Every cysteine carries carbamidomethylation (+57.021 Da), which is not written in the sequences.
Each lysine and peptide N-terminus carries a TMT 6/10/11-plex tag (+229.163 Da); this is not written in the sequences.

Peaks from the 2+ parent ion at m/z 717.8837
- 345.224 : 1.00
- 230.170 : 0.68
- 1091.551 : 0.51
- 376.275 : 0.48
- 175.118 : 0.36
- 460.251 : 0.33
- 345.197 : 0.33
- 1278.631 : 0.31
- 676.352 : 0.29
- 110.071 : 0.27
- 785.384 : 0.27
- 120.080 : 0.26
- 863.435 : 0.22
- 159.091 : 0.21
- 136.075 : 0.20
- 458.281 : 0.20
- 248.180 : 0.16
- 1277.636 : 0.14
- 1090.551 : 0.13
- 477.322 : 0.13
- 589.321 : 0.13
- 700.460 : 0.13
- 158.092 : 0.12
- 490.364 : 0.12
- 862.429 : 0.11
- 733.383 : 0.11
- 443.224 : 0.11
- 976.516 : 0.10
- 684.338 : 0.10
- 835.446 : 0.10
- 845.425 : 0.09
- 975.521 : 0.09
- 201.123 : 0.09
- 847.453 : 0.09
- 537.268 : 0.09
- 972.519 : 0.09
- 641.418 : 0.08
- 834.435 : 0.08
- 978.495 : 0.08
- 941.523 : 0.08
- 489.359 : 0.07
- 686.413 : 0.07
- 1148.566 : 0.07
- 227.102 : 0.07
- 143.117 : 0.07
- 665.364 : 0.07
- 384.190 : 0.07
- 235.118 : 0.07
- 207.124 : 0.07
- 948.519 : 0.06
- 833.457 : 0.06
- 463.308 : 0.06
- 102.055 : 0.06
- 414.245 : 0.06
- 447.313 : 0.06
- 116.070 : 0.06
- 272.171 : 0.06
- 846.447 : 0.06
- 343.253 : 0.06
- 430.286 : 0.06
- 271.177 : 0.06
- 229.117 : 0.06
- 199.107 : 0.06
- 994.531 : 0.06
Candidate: DLMSWIN[Deamidated]GIR
Assignment confidence: 99%
Molecular formula: C61[13C]4H104N15[15N]O18S | Monoisotopic mass: 1433.7540 Da | Precursor mass error: -0.8 ppm | Bonds covered: 8 of 9 | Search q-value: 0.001 | Source protein: Spectrin alpha, non-erythrocytic 1 (SPTAN1, A0ABI8AFI9) | Taxon: Felis catus | Precursor neutral mass: 1433.753 Da
Matched peaks: 175.12 y1, 345.22 y3, 460.25 y4, 846.45 y7, 345.20 b1, 458.28 b2, 589.32 b3, 676.35 b4, 862.43 b5, 975.52 b6, 1090.55 b7, 158.09 y1-NH3, 271.18 y2-NH3, 443.22 y4-NH3, 430.29 a2, 834.44 a5, 159.09 imm(W), 230.17 whole tag, 976.52 b6 13C

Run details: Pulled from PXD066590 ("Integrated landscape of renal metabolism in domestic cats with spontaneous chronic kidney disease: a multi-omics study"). Organism(s): Felis catus. The proteins had been digested by trypsin. The instrument in this experiment was Orbitrap Fusion Lumos.